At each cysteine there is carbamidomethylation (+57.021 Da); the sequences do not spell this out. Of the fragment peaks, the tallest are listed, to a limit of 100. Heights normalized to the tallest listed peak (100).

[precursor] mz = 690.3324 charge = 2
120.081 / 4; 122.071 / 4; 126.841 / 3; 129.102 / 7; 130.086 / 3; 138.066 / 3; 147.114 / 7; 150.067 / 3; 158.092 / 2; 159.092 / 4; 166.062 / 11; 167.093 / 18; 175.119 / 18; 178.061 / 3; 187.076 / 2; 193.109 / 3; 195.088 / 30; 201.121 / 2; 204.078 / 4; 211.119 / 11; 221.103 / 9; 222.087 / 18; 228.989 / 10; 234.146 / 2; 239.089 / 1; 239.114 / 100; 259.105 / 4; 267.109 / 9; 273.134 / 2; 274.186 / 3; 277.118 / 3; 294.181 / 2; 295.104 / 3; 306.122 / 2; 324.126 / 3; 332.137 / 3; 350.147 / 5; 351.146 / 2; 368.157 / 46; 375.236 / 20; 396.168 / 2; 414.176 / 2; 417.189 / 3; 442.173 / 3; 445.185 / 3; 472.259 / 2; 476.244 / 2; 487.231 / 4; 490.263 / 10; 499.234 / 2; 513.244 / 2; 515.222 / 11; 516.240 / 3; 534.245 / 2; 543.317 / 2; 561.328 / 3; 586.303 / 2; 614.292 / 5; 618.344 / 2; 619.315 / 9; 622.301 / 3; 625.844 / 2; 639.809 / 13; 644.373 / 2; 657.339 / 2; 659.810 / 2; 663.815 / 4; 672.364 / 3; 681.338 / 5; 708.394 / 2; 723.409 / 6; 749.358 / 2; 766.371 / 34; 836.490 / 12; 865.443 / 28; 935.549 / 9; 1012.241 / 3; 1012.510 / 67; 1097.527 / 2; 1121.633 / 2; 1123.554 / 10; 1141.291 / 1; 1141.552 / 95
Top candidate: THEFVFEDTVR
P(correct): 99%
Mods: none
Monoisotopic mass: 1378.6517 Da
Error: -1.1 ppm
Bonds covered: 9 of 10
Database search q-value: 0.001
Observed mass: 1378.650 Da
Cleavage: one end was not made by the enzyme
Annotation:
120.081 immonium F
158.092 y1-NH3
175.119 y1
211.119 a2
221.103 b2-H2O
239.114 b2
267.109 HE internal
274.186 y2
277.118 EF internal
350.147 b3-H2O
368.157 b3
375.236 y3
396.168 HEF-H2O internal
414.176 HEF internal
487.231 a4
490.263 y4
513.244 HEFV internal
515.222 b4
614.292 b5
639.809 y10++
766.371 y6
865.443 y7
1012.510 y8
1141.552 y9

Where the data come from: Conditions of this sample: organism: Metallosphaera javensis; material: whole cells; treatment: none (host monoculture). Digestion: trypsin. These are HCD spectra acquired on Orbitrap Exploris 480.